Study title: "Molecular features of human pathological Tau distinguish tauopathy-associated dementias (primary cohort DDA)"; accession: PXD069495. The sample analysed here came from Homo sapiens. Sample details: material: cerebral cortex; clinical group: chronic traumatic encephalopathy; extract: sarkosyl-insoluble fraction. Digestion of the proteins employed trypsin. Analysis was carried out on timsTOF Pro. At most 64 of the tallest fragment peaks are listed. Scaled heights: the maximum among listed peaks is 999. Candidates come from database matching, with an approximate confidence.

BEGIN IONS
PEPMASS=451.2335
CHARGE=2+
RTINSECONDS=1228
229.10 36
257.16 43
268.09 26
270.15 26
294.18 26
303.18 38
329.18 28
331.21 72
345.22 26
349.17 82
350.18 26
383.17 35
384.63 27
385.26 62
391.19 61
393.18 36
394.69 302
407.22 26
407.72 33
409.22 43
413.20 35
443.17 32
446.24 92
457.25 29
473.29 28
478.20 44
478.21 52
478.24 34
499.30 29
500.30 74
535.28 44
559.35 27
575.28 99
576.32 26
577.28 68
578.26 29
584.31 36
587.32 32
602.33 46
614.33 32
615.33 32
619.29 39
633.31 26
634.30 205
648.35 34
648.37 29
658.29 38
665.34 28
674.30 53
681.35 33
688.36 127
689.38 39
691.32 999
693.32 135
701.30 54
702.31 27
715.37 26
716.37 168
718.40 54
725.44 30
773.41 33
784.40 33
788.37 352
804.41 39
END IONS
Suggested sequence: LPGGVEC(+71.04)R - 99%
Modified residues: propionamide on C7; Formula: C37H64N12O12S; Theoretical neutral mass: 900.4487 Da; Error: +4.1 ppm; Bond coverage: 6 of 7; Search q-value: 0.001; Source protein: Epithelial discoidin domain-containing receptor 1 (DDR1, Q08345); Protein positions: 297-304; Organism: Homo sapiens; Measured neutral mass: 900.452 Da
Assignments: 691.32 y6, 788.37 y7, 394.69 y7^2, 634.30 y5, 349.17 y2, 577.28 y4, 674.30 y6-NH3, 478.21 y3